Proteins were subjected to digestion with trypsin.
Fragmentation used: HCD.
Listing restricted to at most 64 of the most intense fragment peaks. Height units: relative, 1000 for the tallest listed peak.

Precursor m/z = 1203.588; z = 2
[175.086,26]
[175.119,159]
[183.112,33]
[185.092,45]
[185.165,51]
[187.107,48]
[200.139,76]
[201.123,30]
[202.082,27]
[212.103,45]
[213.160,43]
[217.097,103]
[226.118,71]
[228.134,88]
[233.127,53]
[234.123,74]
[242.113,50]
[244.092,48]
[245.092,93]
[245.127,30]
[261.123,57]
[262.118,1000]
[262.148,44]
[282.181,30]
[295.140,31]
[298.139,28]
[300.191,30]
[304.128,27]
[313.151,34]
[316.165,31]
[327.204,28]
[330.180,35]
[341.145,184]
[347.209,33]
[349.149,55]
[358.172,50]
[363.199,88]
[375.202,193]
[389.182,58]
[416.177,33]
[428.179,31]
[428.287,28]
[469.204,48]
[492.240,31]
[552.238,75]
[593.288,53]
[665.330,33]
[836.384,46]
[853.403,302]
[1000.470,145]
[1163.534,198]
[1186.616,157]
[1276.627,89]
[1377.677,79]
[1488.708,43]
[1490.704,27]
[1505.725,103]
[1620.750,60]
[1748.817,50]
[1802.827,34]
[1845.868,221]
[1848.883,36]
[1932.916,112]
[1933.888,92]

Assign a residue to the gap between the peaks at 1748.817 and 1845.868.
Gap 97.051: proline (P), residue mass 97.053.

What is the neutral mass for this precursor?
The expression (m/z − 1.00728) × 2 evaluates to 2405.161 Da.

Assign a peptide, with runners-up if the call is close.
FNIVSPGADQTIYFPYTETSR, near certain, 99%

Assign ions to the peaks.
175.119 = y1, 185.092 = internal-SP, 185.165 = internal-IV-CO, 187.107 = internal-VS, 200.139 = internal-NI-CO, 213.160 = internal-IV, 226.118 = internal-PGA, 228.134 = internal-NI, 233.127 = internal-PY-CO, 234.123 = a2, 242.113 = internal-SPG, 244.092 = internal-DQ, 245.092 = b2-NH3, 245.127 = y2-NH3, 261.123 = internal-PY, 262.118 = b2, 262.148 = y2, 282.181 = internal-IVS-H2O, 300.191 = internal-IVS, 313.151 = internal-SPGA, 327.204 = internal-NIV, 341.145 = internal-PGAD, 347.209 = a3, 358.172 = b3-NH3, 363.199 = y3, 375.202 = b3, 416.177 = internal-ADQT, 469.204 = internal-PGADQ, 492.240 = y4, 593.288 = y5, 836.384 = y7-NH3, 853.403 = y7, 1000.470 = y8, 1163.534 = y9, 1276.627 = y10, 1377.677 = y11, 1488.708 = y12-NH3, 1505.725 = y12, 1620.750 = y13, 1748.817 = y15, 1845.868 = y16

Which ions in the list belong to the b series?
b2 and b3.

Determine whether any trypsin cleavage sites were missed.
No.

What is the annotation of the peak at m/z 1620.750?
m/z 1620.750 is due to y13, that is, the last 13 residues (DQTIYFPYTETSR), charge 1+.